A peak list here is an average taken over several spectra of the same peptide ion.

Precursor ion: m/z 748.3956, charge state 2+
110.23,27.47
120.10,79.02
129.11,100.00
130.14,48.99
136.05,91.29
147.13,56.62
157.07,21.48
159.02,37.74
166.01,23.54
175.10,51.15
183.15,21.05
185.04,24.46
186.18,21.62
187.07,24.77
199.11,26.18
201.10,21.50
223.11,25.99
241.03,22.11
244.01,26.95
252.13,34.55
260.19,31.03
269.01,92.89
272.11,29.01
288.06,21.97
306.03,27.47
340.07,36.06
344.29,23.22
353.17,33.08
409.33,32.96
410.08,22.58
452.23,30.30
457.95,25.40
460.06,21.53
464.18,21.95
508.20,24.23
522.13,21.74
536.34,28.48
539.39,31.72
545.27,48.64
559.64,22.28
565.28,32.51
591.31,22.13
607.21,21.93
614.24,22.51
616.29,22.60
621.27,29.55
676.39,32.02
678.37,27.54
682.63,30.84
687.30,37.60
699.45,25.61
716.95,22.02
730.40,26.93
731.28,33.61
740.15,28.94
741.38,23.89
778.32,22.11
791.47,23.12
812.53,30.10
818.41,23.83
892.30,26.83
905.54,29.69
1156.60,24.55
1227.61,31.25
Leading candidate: MHANHNLITGFLK
Reliability: 99%
Alternative assignments: none in contention
Elemental formula: C67H106N20O17S
Calculated mass: 1494.7766 Da
Explained intensity: 37%
Bond coverage: 10 of 12
Peak labels: 147.13 is y1; 260.19 is y2; 464.18 is y4; 565.28 is y5; 678.37 is y6; 791.47 is y7; 905.54 is y8; 1156.60 is y10; 1227.61 is y11; 614.24 is y11 2+; 269.01 is b2; 340.07 is b3; 591.31 is b5; 353.17 is b6 2+; 818.41 is b7; 545.27 is b10 2+; 129.11 is y1-H2O; 241.03 is a2; 120.10 is F immonium

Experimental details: The biological source of the sample is Zea mays. Fragmentation technique: HCD. Low-resolution MS/MS; allow 0.5 m/z on fragment masses.